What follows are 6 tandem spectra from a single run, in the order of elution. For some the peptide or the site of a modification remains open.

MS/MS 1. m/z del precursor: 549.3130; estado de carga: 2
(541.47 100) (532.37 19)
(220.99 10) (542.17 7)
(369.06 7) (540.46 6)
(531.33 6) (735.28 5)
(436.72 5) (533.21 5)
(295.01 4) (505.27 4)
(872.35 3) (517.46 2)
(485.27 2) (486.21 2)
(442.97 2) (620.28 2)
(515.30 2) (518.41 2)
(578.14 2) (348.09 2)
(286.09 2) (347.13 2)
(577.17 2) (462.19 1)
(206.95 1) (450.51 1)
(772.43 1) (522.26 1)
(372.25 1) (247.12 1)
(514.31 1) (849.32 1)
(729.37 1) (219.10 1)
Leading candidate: no peptide assigned
Precursor neutral mass: 1096.611 Da

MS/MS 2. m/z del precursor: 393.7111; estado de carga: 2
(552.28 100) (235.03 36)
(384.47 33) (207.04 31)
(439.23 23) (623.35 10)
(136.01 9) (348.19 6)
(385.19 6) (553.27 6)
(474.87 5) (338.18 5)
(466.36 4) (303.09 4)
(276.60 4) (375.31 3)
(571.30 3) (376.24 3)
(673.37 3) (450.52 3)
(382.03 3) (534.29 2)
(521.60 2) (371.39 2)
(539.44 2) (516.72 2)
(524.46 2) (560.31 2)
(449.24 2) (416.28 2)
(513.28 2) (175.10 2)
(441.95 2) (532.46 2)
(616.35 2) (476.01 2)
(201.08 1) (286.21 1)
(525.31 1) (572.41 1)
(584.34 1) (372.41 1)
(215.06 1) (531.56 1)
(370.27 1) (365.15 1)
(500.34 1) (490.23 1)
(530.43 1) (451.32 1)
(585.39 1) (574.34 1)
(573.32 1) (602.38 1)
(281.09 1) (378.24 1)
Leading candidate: no reliable match
Precursor neutral mass: 785.408 Da

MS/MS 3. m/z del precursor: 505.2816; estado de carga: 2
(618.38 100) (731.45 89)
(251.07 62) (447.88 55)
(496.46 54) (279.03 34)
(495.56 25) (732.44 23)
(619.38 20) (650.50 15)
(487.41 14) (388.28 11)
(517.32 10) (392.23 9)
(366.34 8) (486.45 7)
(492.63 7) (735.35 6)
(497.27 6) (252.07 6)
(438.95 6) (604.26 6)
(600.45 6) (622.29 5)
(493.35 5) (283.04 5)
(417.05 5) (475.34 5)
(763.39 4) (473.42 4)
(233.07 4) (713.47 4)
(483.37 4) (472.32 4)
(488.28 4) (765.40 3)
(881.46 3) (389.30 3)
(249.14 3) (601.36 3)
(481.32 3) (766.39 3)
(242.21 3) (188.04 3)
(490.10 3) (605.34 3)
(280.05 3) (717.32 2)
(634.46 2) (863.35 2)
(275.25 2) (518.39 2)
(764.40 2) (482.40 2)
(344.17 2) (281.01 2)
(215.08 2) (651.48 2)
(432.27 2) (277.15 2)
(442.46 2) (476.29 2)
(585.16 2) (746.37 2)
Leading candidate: DYITELKK
Chance of being right: 0.98
Precursor neutral mass: 1008.549 Da
Fragment annotation: a2 (251.07), y2 (275.25), b2 (279.03), y6(2+) (366.34), y3 (388.28), y3 iso1 (389.30), b3 (392.23), y7(2+) (447.88), b4 (493.35), precursor-18(2+) (496.46), y4 (517.32), y4 iso1 (518.39), y5-18 (600.45), b5-18 (604.26), b5-18 iso1 (605.34), y5 (618.38), y5 iso1 (619.38), b5 (622.29), y6-18 (713.47), b6-18 (717.32), y6 (731.45), y6 iso1 (732.44), b6 (735.35), b7 (863.35)

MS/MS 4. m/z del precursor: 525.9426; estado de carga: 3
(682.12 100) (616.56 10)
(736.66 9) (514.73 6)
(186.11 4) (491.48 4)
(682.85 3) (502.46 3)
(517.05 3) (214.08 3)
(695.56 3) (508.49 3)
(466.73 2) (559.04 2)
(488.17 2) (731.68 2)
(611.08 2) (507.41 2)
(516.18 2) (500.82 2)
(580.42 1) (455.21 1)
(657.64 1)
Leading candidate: NVMDLAGVADVTSKR
Chance of being right: 0.95
Precursor neutral mass: 1574.806 Da
Fragment annotation: a2 (186.11), b2 (214.08), y9(2+) (466.73), y4 (491.48), y10(2+) (502.46), y11(2+) (559.04), y12(2+) (616.56), y13(2+) (682.12)

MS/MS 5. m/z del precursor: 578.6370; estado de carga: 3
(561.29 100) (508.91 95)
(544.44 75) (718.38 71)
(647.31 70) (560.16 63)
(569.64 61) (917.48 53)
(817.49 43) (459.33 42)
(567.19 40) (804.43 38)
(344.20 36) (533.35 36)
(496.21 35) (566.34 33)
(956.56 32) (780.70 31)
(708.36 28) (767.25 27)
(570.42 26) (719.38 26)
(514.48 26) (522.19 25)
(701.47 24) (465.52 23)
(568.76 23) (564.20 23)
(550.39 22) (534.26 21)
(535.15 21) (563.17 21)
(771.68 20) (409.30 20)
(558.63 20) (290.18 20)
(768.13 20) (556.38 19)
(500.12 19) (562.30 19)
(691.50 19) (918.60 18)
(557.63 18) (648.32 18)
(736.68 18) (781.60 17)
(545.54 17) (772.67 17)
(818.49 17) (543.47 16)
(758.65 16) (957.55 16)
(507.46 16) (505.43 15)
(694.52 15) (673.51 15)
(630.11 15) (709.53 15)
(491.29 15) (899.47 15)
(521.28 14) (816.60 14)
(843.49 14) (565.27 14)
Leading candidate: VTFDEVILVANGDDVK
Chance of being right: 0.90
Precursor neutral mass: 1732.889 Da
Fragment annotation: y8(2+) (409.30), b8(2+) (459.33), b9(2+) (508.91), y5 (533.35), b10(2+) (544.44), b12(2+) (630.11), y6 (647.31), y6 iso1 (648.32), y7 (718.38), y7 iso1 (719.38), b7 (804.43), y8 (817.49), y8 iso1 (818.49), b8-18 (899.47), b8 (917.48), b8 iso1 (918.60)

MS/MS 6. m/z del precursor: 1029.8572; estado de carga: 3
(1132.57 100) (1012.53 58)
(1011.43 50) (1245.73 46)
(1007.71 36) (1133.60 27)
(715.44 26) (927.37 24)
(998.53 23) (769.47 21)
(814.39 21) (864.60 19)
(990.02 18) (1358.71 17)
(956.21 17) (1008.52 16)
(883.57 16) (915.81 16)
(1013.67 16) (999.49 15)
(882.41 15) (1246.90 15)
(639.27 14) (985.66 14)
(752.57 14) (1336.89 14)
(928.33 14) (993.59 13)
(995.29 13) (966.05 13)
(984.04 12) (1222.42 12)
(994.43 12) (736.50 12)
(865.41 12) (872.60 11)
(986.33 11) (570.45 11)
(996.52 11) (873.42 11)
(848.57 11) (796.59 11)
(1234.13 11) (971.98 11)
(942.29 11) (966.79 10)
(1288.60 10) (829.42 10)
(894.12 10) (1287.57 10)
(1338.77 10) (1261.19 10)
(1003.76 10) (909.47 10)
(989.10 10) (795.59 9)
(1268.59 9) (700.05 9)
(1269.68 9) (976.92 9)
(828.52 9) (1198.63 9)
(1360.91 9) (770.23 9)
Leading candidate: no confident match
Precursor neutral mass: 3086.550 Da

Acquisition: enzyme=trypsin. Acquired on LTQ Orbitrap Velos with CID. Fragments were measured at unit resolution, so match them within 0.5 m/z.